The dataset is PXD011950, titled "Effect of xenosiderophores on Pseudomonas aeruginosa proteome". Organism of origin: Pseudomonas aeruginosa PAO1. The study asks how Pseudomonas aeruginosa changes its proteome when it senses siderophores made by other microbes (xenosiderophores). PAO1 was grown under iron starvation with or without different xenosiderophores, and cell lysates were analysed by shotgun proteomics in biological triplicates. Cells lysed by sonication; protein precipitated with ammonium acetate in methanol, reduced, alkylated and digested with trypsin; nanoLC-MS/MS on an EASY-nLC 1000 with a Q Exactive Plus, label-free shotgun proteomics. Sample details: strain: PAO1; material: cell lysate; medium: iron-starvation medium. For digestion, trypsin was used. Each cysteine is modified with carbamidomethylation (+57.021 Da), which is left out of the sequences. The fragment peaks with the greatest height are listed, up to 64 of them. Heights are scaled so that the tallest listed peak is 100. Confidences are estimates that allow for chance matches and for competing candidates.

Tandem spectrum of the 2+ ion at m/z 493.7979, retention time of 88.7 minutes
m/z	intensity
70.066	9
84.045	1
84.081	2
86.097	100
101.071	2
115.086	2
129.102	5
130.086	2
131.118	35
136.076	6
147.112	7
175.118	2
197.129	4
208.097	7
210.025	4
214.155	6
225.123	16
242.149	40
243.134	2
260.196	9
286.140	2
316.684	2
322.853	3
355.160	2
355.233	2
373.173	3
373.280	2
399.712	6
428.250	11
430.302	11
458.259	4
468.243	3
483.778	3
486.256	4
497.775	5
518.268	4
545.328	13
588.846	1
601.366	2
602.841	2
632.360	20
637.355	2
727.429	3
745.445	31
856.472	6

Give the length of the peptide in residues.
9 residues.

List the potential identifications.
LQLSN[+0.9840]GLLK [0.99]

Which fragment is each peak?
| m/z | ion |
|---|---|
| 84.045 | Q-NH3 immonium |
| 84.081 | K-NH3 immonium |
| 86.097 | L/I immonium |
| 101.071 | Q immonium |
| 129.102 | y1-H2O |
| 130.086 | y1-NH3 |
| 147.112 | y1 |
| 214.155 | a2 |
| 225.123 | b2-NH3 |
| 242.149 | b2 |
| 260.196 | y2 |
| 286.140 | int(N[+0.9840]GL) |
| 316.684 | y6++ |
| 355.233 | b3 |
| 373.173 | int(LSN[+0.9840]G) |
| 373.280 | y3 |
| 428.250 | y8-H2O++ |
| 430.302 | y4 |
| 545.328 | y5 |
| 632.360 | y6 |
| 727.429 | y7-H2O |
| 745.445 | y7 |
| 856.472 | y8-NH3 |